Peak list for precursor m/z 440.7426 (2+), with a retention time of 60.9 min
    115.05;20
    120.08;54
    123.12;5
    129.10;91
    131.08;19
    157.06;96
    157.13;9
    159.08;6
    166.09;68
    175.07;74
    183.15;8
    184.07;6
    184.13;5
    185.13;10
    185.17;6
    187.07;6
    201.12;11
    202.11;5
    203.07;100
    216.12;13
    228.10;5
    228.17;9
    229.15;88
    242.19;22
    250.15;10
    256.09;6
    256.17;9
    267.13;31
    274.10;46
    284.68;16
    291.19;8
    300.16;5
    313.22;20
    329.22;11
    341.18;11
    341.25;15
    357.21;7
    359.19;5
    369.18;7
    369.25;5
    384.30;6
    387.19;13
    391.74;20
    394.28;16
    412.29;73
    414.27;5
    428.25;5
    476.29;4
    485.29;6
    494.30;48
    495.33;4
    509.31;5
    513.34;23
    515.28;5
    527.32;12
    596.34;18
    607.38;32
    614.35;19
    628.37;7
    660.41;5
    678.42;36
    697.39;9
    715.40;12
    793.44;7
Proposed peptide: SDALKVTF (prob. 99%)
Mods: none | Elemental formula: C40H65N9O13 | Precursor error: +0.5 ppm | Explained intensity: 60% | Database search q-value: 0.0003 | Species: Homo sapiens | Precursor neutral mass: 879.471 Da
Labelled peaks:
  120.08 imm F
  157.13 internal-AL-CO
  159.08 internal-DA-CO
  166.09 y1
  175.07 a2
  185.13 internal-AL
  187.07 internal-DA
  201.12 internal-VT
  203.07 b2
  228.17 internal-KV
  242.19 internal-LK
  256.09 b3-H2O
  267.13 y2
  274.10 b3
  300.16 internal-DAL
  313.22 internal-ALK
  329.22 internal-KVT
  341.25 internal-LKV
  359.19 a4
  369.18 b4-H2O
  387.19 b4
  412.29 internal-ALKV
  428.25 internal-DALK
  476.29 y4-H2O
  494.30 y4
  515.28 b5
  596.34 b6-H2O
  607.38 y5
  614.35 b6
  660.41 y6-H2O
  678.42 y6
  697.39 b7-H2O
  715.40 b7
  793.44 y7

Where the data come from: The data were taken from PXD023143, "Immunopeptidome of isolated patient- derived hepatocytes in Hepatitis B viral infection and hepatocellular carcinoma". The sample comes from Homo sapiens. Experimental condition: extract: HLA-I bound peptides (immunoprecipitation). These peptides were analyzed without prior protease digestion. Instrument = Orbitrap Fusion Lumos; fragmentation = HCD.